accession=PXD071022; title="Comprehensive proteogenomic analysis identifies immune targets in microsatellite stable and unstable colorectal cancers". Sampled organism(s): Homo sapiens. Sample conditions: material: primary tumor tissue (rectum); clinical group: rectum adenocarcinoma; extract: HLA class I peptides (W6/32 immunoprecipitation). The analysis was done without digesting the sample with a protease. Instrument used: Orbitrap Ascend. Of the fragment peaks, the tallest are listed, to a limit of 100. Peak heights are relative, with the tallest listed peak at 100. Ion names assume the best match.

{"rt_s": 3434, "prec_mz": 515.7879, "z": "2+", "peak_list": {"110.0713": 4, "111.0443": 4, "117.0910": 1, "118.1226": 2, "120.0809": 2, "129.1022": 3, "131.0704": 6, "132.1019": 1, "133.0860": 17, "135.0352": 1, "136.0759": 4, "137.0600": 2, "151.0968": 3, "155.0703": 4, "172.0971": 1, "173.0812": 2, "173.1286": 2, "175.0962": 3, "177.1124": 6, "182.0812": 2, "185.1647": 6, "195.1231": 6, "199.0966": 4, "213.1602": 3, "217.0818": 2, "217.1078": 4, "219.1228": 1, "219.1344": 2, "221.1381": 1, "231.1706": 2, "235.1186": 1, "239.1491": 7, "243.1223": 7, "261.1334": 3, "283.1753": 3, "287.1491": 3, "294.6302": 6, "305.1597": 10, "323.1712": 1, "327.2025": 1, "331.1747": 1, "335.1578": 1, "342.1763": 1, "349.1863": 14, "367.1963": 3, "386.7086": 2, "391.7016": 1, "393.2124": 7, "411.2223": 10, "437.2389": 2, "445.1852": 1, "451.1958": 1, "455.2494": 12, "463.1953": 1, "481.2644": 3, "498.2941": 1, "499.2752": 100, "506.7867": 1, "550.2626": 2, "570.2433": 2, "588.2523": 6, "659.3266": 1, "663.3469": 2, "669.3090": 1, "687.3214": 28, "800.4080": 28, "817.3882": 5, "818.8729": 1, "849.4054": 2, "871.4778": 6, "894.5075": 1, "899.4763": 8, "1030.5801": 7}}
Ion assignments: y1 +L = 132.1019 | y2 +V = 231.1706 | b2 +HP = 235.1186 | b4 +ES = 451.1958 | b5 +H = 588.2523 | b5++ = 294.6302 | b6 +V = 687.3214 | b7 +L = 800.4080 | b8 +V = 899.4763 | y2-H2O = 213.1602 | b2-H2O = 217.1078 | b5-H2O = 570.2433 | b6-H2O = 669.3090 | b6-H2O++ = 335.1578 | b7-H2O++ = 391.7016 | a6 = 659.3266 | a8 = 871.4778 | precursor-H2O++ = 506.7867 | internal-PESHV = 550.2626 | internal-PESHVL = 663.3469 | imm(H) = 110.0713
Top candidate: HPESHVLVL
Reliability: high
Also possible: n/a
Modifications: none | Formula: C47H75N13O13 | Explained intensity: 27% | Protein's organism: Homo sapiens | Order not fixed by the main ion series: H1-P2, E3-S4